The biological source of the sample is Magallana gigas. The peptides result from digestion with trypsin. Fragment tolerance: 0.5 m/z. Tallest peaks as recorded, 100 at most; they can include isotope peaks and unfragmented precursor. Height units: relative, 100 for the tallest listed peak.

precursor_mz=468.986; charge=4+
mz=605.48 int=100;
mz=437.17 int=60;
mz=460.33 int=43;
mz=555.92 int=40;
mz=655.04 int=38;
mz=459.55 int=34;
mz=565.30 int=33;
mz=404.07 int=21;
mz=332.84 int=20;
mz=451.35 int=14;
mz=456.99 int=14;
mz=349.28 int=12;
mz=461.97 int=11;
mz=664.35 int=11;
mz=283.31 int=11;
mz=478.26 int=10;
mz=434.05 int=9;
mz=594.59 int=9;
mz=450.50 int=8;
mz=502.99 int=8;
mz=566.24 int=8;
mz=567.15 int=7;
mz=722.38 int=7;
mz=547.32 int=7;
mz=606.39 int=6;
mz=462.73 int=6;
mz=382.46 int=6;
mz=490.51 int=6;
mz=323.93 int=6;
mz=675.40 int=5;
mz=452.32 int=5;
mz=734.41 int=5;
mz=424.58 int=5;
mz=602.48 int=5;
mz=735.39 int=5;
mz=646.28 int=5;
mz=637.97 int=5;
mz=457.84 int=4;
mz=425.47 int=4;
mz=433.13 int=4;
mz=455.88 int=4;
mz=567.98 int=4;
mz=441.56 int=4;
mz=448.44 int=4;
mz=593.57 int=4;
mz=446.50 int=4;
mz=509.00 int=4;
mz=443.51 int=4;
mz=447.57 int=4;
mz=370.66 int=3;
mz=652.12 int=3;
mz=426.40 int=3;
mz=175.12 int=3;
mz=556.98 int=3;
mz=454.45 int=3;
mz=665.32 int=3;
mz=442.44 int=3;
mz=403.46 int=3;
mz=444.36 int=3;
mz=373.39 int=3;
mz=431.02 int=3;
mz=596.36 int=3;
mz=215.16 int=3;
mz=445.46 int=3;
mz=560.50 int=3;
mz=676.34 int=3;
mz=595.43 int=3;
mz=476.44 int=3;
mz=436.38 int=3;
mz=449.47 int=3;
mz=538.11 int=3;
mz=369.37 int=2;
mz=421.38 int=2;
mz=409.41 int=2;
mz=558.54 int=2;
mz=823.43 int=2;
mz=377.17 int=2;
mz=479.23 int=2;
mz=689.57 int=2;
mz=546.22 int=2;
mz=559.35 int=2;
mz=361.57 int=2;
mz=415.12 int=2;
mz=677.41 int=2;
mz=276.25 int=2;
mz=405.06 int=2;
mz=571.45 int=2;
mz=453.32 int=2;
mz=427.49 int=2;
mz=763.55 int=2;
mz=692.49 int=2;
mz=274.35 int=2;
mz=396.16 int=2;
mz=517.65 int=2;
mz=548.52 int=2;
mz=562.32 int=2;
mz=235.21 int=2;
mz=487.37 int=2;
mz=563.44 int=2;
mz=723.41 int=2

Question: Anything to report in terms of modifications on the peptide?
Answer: No.

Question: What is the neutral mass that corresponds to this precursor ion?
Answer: The value is 1871.915 Da, the product of (m/z − 1.00728) and 4.

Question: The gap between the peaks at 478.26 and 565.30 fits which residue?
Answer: With a residue mass of 87.03, serine (S) matches the gap of 87.04.

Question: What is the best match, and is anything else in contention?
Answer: RAPANKDEPMVVSESSR, confident

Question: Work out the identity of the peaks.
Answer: 349.28: y3 | 478.26: y4 | 565.30: y5 | 283.31: y5²⁺ | 664.35: y6 | 332.84: y6²⁺ | 555.92: b10²⁺ | 605.48: b11²⁺ | 404.07: b11³⁺ | 655.04: b12²⁺ | 437.17: b12³⁺ | 479.23: y4+i | 566.24: y5+i | 665.32: y6+i

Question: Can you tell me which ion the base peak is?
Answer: The peak at m/z 605.48 comes from b11²⁺, that is, the first 11 residues (RAPANKDEPMV), charge 2+.

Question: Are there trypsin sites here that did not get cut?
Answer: Missed cleavage count: 2; located after R1 and K6.

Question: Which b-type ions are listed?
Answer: b10, b11 and b12.